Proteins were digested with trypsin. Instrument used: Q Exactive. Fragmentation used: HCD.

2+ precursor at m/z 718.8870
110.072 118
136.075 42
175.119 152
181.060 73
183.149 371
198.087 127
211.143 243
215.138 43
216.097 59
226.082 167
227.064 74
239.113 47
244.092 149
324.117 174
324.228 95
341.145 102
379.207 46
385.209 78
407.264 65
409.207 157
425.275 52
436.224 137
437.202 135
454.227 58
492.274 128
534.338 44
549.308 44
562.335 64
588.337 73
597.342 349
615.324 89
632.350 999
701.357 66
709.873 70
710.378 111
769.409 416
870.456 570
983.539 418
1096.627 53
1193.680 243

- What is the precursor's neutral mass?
  Multiplying (m/z − 1.00728) by 2 gives a neutral mass of 1435.759 Da.

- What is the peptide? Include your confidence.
  QDPILTHPVFNR (prob. 99%)

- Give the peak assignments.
  m/z 632.350: y5
m/z 870.456: y7
m/z 983.539: y8
m/z 769.409: y6
m/z 183.149: internal PI-28
m/z 597.342: y10^2+
m/z 1193.680: y10
m/z 211.143: internal PI
m/z 324.117: b3-17
m/z 226.082: b2-18
m/z 175.119: y1
m/z 244.092: b2
m/z 437.202: b4-17
m/z 492.274: y8^2+
m/z 110.072: immonium H
m/z 710.378: p-17^2+
m/z 341.145: b3
m/z 324.228: internal PIL
m/z 615.324: y5-17
m/z 385.209: y6^2+
m/z 227.064: b2-17
m/z 588.337: y10-18^2+
m/z 709.873: p-18^2+
m/z 562.335: internal PILTH
m/z 216.097: a2
m/z 454.227: b4
m/z 1096.627: y9
m/z 425.275: internal PILT
m/z 239.113: internal TH
m/z 215.138: internal LT

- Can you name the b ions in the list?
  b2, b3 and b4.

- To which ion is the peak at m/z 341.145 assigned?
  Ion b3 is the peak at m/z 341.145: the first 3 residues (QDP), charge 1+.

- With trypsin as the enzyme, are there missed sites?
  None.

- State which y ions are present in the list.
  y1, y5, y6, y7, y8, y9 and y10.